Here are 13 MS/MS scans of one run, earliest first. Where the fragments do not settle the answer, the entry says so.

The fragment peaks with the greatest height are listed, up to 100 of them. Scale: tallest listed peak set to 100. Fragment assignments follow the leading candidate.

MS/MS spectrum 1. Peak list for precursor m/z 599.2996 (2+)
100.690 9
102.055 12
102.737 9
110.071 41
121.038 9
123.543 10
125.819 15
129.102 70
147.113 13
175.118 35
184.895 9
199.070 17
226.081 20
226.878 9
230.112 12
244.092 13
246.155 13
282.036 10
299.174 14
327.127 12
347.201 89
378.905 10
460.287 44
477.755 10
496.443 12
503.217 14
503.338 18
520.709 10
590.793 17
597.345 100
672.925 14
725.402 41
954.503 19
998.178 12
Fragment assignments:
102.06	a(1)
110.07	imm(H)
175.12	y(1)
226.08	b(2)-H2O
230.11	int(TQ)
244.09	b(2)
246.16	y(2)
299.17	y(5)^2
327.13	b(3)-H2O
347.20	y(3)
460.29	y(4)
477.76	y(8)^2
590.79	precursor-NH3^2
597.35	y(5)
725.40	y(6)
954.50	y(8)
Match: ENTQQHITAR, firm, 99%
Molecular formula: C48H80N18O18
Intensity explained: 65%
Precursor neutral mass: 1196.585 Da

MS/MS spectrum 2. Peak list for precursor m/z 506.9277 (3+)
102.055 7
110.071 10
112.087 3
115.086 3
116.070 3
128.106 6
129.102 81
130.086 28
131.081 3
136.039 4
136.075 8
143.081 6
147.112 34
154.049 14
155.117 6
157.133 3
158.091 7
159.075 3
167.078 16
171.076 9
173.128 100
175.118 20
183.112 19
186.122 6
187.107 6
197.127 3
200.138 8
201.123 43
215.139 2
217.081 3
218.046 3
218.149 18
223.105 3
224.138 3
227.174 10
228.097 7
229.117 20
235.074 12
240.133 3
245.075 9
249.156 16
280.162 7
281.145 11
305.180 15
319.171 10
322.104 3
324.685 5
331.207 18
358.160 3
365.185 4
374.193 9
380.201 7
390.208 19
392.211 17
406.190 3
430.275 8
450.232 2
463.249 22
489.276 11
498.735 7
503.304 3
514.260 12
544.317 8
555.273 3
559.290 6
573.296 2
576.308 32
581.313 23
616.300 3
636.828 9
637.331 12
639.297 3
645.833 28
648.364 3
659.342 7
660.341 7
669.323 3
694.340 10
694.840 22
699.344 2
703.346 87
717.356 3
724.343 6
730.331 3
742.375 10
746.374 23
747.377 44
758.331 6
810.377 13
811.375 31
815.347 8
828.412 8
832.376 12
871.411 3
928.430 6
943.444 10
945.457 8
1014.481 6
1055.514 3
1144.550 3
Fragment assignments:
102.06	imm(E)
112.09	imm(R-NH3)
129.10	y(1)-H2O
130.09	y(1)-NH3
147.11	y(1)
200.14	y(2)-H2O
201.12	a(2)
218.15	y(2)
229.12	b(2)
305.18	y(3)
324.69	y(7)^2
358.16	b(3)
380.20	y(8)-H2O^2
392.21	y(4)
463.25	y(5)
514.26	int(DELR)
581.31	y(11)^2
636.83	y(12)-H2O^2
637.33	y(12)-H2O^2 13C
645.83	y(12)^2
648.36	y(7)
694.34	y(13)-H2O^2
703.35	y(13)^2
742.38	b(6)
871.41	b(7)
928.43	b(8)
Match: LDELRDEGKASSAK, firm, 99%
Molecular formula: C62H107N19O25
Intensity explained: 42%
Precursor neutral mass: 1517.761 Da

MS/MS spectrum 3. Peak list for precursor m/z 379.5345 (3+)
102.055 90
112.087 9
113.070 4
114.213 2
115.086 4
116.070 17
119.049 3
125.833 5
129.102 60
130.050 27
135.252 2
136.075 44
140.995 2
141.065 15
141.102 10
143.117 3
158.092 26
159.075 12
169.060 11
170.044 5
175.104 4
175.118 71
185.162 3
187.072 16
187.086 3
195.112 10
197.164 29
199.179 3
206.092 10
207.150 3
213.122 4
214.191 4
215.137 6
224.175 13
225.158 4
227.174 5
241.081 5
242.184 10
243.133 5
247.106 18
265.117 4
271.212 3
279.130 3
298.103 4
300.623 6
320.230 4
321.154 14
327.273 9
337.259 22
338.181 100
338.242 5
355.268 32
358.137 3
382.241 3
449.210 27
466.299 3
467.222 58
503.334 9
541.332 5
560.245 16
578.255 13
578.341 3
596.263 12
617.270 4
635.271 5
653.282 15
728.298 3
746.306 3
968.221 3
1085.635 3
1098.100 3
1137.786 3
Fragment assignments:
102.06	imm(E)
112.09	imm(R-NH3)
136.08	imm(Y)
158.09	y(1)-NH3
159.08	int(EG-CO)
169.06	int(EG-H2O)
175.12	y(1)
187.07	int(EG)
199.18	int(LL-CO)
214.19	a(2)
215.14	int(LE-CO)
224.18	b(2)-H2O
225.16	b(2)-NH3
227.17	int(LL)
242.18	b(2)
243.13	int(LE)
321.15	y(2)-NH3
327.27	a(3)
337.26	b(3)-H2O
338.18	y(2)
338.24	b(3)-NH3
355.27	b(3)
449.21	y(3)-H2O
466.30	b(4)-H2O
467.22	y(3)
541.33	b(5)
578.26	y(4)-H2O
596.26	y(4)
635.27	y(5)-H2O
653.28	y(5)
Match: KLLEGEEYR, firm, 99%
Molecular formula: C50H81N13O17
Intensity explained: 67%
Precursor neutral mass: 1135.582 Da

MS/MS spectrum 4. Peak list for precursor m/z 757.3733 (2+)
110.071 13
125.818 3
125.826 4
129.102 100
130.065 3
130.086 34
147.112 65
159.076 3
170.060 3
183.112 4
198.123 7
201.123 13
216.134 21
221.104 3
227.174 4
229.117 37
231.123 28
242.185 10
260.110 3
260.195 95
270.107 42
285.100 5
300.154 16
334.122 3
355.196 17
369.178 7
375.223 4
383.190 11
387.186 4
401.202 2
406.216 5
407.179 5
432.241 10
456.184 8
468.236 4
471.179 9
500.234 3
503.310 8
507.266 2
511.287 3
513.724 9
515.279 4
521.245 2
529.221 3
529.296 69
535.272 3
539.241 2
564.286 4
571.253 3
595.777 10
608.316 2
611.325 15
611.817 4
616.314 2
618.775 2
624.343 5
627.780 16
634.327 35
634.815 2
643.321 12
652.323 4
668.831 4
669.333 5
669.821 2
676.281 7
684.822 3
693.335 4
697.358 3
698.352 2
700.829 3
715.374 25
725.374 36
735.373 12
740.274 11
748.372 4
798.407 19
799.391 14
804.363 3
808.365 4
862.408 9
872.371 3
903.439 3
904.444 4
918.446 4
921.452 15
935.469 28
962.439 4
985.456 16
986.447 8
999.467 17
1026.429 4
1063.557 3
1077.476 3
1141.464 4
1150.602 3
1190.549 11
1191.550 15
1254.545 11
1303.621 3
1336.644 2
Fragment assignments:
110.07	imm(H)
129.10	y(1)-H2O
130.09	y(1)-NH3
147.11	y(1)
159.08	int(AS)
198.12	int(SK-H2O)
201.12	a(2)
216.13	int(SK)
229.12	b(2)
242.19	y(2)-H2O
260.20	y(2)
270.11	int(PGD)
285.10	int(HM[Oxidation])
300.15	b(3)
334.12	int(M[Oxidation]W)
369.18	b(4)-H2O
375.22	y(3)
383.19	int(PGDI)
387.19	b(4)
432.24	y(4)
456.18	int(WPGD)
468.24	y(8)-CH4SO^2
471.18	int(HM[Oxidation]W)
500.23	y(8)^2
511.29	y(5)-H2O
515.28	b(5)
529.30	y(5)
564.29	y(9)^2
618.78	b(11)-H2O^2
627.78	b(11)^2
634.33	b(6)-H2O
643.32	y(11)^2
668.83	y(12)-CH4SO^2
669.33	y(12)-CH4SO^2 13C
697.36	y(6)-H2O
698.35	y(6)-NH3
700.83	y(12)^2
715.37	y(6)
725.37	precursor-CH4SO^2
735.37	b(7)-CH4SO
748.37	precursor-H2O^2
798.41	y(7)-CH4SO
862.41	y(7)
921.45	b(8)-CH4SO
935.47	y(8)-CH4SO
985.46	b(8)
999.47	y(8)
1063.56	y(9)-CH4SO
1150.60	y(10)-CH4SO
1190.55	b(11)-CH4SO
1191.55	b(11)-CH4SO 13C
1254.55	b(11)
Match: LDASKHM[Oxidation]WPGDIK, tentative, 50%; or IDASKHM[Oxidation]WPGDIK, tentative, 50%
Precursor neutral mass: 1512.732 Da

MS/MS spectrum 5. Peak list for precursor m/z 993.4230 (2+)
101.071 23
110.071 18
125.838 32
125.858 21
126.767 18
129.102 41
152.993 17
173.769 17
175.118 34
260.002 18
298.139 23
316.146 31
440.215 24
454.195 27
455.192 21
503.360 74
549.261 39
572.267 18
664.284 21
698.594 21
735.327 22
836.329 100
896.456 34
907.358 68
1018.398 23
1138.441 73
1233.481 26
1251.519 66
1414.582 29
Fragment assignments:
101.07	imm(Q)
129.10	y(1)-H2O
298.14	b(3)-H2O
316.15	b(3)
454.20	y(9)^2
549.26	y(5)
572.27	b(6)
664.28	y(6)
735.33	b(7)
836.33	y(8)
907.36	y(9)
1018.40	y(10)-NH3
1138.44	y(11)
1251.52	y(12)
1414.58	y(13)
Match: LSDAGQYLCQAGDDSNSNK, good, 90%
Molecular formula: C79H124N24O34S
Intensity explained: 62%
Precursor neutral mass: 1984.831 Da

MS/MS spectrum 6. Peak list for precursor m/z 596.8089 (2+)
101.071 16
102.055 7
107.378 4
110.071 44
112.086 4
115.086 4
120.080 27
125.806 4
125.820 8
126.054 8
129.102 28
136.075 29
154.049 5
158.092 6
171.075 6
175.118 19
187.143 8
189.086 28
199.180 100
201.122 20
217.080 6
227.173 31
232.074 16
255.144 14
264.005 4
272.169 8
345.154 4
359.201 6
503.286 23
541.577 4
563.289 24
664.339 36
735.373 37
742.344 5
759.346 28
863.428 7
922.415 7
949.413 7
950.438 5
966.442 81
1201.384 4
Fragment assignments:
101.07	imm(Q)
112.09	imm(R-NH3)
120.08	imm(F)
158.09	y(1)-NH3
175.12	y(1)
199.18	a(2)
227.17	b(2)
232.07	int(CQ)
255.14	y(2)-NH3
272.17	y(2)
345.15	int(ICQ)
359.20	y(3)
563.29	y(5)
664.34	y(6)
735.37	y(7)
863.43	y(8)
949.41	y(9)-NH3
966.44	y(9)
Match: LICQATGFSPR, firm, 99%
Molecular formula: C52H85N15O15S
Intensity explained: 60%
Precursor neutral mass: 1191.603 Da

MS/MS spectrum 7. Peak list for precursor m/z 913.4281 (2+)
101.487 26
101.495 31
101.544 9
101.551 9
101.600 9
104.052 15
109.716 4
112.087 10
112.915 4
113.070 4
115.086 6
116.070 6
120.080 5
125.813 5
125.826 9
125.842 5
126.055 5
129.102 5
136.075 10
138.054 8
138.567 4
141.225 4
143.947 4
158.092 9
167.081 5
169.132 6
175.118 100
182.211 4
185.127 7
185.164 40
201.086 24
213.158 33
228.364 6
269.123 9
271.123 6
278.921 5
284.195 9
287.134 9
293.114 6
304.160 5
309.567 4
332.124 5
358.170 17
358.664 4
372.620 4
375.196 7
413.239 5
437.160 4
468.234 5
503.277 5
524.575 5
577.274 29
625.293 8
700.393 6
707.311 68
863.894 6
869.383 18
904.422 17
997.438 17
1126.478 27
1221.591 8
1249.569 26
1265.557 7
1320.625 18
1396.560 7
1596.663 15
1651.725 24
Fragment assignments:
104.05	imm(M)
112.09	imm(R-NH3)
136.08	imm(Y)
158.09	y(1)-NH3
175.12	y(1)
185.13	int(LA)
185.16	a(2)
201.09	int(AE)
213.16	b(2)
284.20	b(3)
287.13	y(2)-NH3
293.11	int(YE)
304.16	y(2)
332.12	int(AEM)
358.17	y(3)-NH3
375.20	y(3)
413.24	b(4)
577.27	y(5)
625.29	b(10)^2
707.31	y(11)^2
863.89	y(14)^2
869.38	y(7)
904.42	precursor-H2O^2
997.44	y(8)
1126.48	y(9)
1221.59	a(10)
1249.57	b(10)
1265.56	y(10)-NH3
1320.63	b(11)
1596.66	y(13)-NH3
1651.73	b(14)
Match: VLAEMREQYEAMAER, firm, 99%
Molecular formula: C76H124N22O26S2
Intensity explained: 71%
Precursor neutral mass: 1824.842 Da

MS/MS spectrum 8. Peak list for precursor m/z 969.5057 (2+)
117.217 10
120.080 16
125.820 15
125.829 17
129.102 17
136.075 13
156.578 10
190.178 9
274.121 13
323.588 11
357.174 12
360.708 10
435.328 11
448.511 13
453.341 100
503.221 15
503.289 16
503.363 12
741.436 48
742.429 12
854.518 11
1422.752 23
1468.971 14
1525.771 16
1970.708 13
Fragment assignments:
274.12	int(GIC)
741.44	y(6)
854.52	y(7)
1422.75	y(13)
1525.77	y(14)
Match: ELGICPDDAAVIPIKNNR, tentative, 60%
Precursor neutral mass: 1936.997 Da

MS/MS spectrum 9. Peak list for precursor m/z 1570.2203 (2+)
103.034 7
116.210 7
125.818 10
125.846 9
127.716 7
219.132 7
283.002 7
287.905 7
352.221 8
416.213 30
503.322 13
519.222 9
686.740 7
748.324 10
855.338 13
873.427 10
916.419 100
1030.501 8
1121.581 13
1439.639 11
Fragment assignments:
416.21	y(4)
519.22	y(5)
748.32	y(7)
916.42	y(9)
Match: NFPPSQDASGDLYTTSSQLTLPATQCPDGK, tentative, 60%
Precursor neutral mass: 3138.426 Da

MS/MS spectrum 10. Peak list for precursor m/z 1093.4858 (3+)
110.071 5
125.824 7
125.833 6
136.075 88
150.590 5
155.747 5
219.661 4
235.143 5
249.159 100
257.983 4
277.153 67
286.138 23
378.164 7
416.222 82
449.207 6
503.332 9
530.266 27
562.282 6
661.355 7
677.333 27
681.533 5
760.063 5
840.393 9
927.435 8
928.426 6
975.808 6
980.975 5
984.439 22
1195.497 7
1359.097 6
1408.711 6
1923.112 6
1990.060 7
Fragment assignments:
110.07	imm(H)
136.08	imm(Y)
249.16	a(2)
277.15	b(2)
286.14	int(VDA)
378.16	int(YVD)
416.22	y(4)
530.27	y(5)
562.28	b(5)
661.36	b(6)
677.33	y(6)
840.39	y(7)
927.44	y(8)
984.44	y(9)
1359.10	y(27)^2
Match: IYVDAVINHMCGNAVSAGTSSTCGSYFNPGSR, good, 90%
Molecular formula: C138H212N40O47S3
Intensity explained: 82%
Precursor neutral mass: 3277.436 Da

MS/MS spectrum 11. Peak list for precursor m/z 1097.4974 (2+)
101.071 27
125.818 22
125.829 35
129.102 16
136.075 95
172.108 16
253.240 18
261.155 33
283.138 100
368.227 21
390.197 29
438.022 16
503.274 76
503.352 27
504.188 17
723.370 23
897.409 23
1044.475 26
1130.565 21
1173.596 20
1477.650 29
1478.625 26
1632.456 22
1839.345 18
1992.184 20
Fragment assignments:
101.07	imm(Q)
129.10	y(1)-H2O
136.08	imm(Y)
261.16	y(3)
283.14	int(PGQ)
390.20	y(4)
503.27	y(5)
723.37	y(7)
897.41	y(9)
1044.48	y(10)
1477.65	y(14)
Match: SAYPGQITSNMFCAGYLEGGK, good, 90%
Molecular formula: C96H144N24O31S2
Intensity explained: 61%
Precursor neutral mass: 2192.980 Da

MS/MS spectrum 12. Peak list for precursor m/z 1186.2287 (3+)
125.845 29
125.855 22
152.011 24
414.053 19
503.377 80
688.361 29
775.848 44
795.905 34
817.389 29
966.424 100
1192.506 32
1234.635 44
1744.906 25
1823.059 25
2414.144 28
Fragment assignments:
688.36	y(7)
775.85	b(13)^2
795.91	y(15)^2
817.39	y(8)
966.42	b(8)
1192.51	b(10)
Match: AM[Oxidation]TVDREFPEMNLESVTPM[Oxidation]TLTTLEGGNLEAK, tentative, 60%
Precursor neutral mass: 3555.664 Da

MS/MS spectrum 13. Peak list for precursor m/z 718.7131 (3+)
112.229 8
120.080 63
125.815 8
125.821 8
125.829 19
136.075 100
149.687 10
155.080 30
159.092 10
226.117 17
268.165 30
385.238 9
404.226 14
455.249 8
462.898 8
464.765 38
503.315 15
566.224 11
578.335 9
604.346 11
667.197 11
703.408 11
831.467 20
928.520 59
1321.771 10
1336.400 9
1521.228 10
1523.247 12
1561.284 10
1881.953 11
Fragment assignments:
120.08	imm(F)
136.08	imm(Y)
155.08	b(2)-H2O
159.09	imm(W)
226.12	int(PGA)
268.17	b(3)-H2O
385.24	b(4)
404.23	y(3)
464.77	y(9)^2
604.35	y(5)
703.41	y(6)
831.47	y(8)
928.52	y(9)
Match: ATLVCLISDFYPGAVTVAWK, good, 90%
Molecular formula: C102H156N22O27S
Intensity explained: 70%
Precursor neutral mass: 2153.117 Da

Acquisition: The study's record names Mycobacterium tuberculosis and Homo sapiens. Proteins digested by filter-aided sample preparation (FASP) with trypsin; shotgun LC-MS/MS on an Ultimate 3000 nano-LC coupled to a Q Exactive mass spectrometer, data-dependent acquisition. Conditions of this sample: extract: FASP tryptic digest. Proteins were digested with trypsin. Instrument used: Q Exactive. Fragmentation used: HCD.